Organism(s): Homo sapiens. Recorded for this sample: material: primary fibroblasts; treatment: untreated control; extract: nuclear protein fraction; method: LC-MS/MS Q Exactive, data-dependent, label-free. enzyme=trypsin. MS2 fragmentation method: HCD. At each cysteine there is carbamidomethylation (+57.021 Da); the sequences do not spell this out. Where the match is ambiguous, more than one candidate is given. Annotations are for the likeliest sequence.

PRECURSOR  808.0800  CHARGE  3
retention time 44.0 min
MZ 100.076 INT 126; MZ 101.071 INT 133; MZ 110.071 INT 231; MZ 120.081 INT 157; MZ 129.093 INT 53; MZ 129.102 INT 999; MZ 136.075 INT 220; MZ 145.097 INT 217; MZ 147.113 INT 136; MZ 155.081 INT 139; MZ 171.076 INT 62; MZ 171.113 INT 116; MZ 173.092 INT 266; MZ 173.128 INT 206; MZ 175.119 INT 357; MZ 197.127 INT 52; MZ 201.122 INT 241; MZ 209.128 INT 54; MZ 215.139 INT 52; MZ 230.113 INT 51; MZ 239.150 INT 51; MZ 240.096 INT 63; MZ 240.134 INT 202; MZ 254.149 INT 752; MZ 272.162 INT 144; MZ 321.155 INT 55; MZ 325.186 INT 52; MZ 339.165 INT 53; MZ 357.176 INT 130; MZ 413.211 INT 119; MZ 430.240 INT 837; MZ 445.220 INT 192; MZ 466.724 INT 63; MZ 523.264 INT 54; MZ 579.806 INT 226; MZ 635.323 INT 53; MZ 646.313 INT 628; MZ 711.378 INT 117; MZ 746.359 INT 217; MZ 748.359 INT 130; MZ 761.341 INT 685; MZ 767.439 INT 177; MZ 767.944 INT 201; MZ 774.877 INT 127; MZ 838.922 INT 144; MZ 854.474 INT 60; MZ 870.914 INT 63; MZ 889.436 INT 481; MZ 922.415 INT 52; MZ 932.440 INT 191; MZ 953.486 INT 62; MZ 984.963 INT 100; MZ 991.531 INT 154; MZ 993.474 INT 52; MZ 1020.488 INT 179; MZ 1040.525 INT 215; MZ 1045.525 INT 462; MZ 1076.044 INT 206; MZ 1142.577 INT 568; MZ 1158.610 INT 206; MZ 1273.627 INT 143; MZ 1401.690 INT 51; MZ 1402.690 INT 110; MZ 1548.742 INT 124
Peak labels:
101.071 Q immonium
120.081 F immonium
145.097 a(2)
155.081 b(2)-18
171.113 VA internal
173.092 b(2)
173.128 TV-28 internal
175.119 y(1)
201.122 TV internal
230.113 TQ internal
254.149 b(3)-18
272.162 b(3)
325.186 b(4)-18
357.176 QDL internal
413.211 y(4)-17
430.240 y(4)
445.220 y(8)^2
523.264 y(10)^2
579.806 y(11)^2
646.313 y(6)
746.359 b(8)
761.341 y(7)
774.877 y(14)^2
838.922 y(15)^2
889.436 y(8)
953.486 y(17)^2
1040.525 y(19)^2
1045.525 y(10)
1076.044 y(20)^2
1158.610 y(11)
1273.627 y(12)
1401.690 y(13)
1548.742 y(14)
Suggested sequence: ATVASSTQKFQDLGVKN[+0.9840]SEPSAR (near certain, 99%)
Modified residues: deamidation on N17; Calculated monoisotopic mass: 2421.2136 Da; Intensity explained: 63%; Bond coverage: 15 of 22; Source protein: Septin-9 (SEPTIN9, Q9UHD8); Residues the ladder does not order: A1-T2, T7-Q8, G14-V15, S18-E19, P20-A22